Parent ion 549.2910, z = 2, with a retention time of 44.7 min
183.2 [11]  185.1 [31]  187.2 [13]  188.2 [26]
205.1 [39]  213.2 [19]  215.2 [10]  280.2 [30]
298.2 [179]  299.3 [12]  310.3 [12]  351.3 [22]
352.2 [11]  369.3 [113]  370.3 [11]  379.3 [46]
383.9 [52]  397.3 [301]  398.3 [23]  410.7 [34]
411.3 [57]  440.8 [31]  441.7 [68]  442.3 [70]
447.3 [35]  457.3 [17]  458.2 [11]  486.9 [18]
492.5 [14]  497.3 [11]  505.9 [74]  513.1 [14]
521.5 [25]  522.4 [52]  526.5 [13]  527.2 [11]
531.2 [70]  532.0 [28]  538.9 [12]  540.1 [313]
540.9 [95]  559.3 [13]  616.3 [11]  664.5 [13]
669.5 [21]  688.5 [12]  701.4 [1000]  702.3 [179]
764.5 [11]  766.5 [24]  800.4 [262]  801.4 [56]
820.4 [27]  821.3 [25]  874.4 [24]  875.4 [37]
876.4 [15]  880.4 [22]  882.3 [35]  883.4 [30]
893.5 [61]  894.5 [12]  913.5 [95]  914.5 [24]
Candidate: SPIVPRNEW, almost certain, 99%
Theoretical neutral mass: 1096.5665 Da
Mass error: +0.8 ppm
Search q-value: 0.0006
Protein match: Peptidoglycan recognition protein 1 (PGLYRP1, O75594)
Residues: 31-39
Observed mass: 1096.567 Da
Cleavage: one end was not made by the enzyme
Residues whose order the peaks leave open: P5-E8
Ions assigned: 185.1 b2, 205.1 y1, 280.2 b3-H2O, 298.2 b3, 351.3 y5^2, 369.3 a4, 379.3 b4-H2O, 397.3 b4, 398.3 b4+i, 505.9 y8^2, 540.1 prec-H2O^2, 701.4 y5, 702.3 y5+i, 800.4 y6, 801.4 y6+i, 893.5 b8, 894.5 b8+i, 913.5 y7, 914.5 y7+i

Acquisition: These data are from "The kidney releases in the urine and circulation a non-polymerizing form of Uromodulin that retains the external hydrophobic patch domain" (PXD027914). Derived from Homo sapiens. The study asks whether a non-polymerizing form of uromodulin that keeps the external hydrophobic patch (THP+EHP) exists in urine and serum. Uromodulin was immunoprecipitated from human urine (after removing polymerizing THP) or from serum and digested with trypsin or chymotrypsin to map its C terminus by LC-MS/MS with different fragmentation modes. Experimental condition: method: Orbitrap Fusion Lumos, chymotrypsin digest, CID. The peptides result from digestion with chymotrypsin. Precursors were fragmented using CID. The fragment scans are low resolution (about ±0.5 m/z).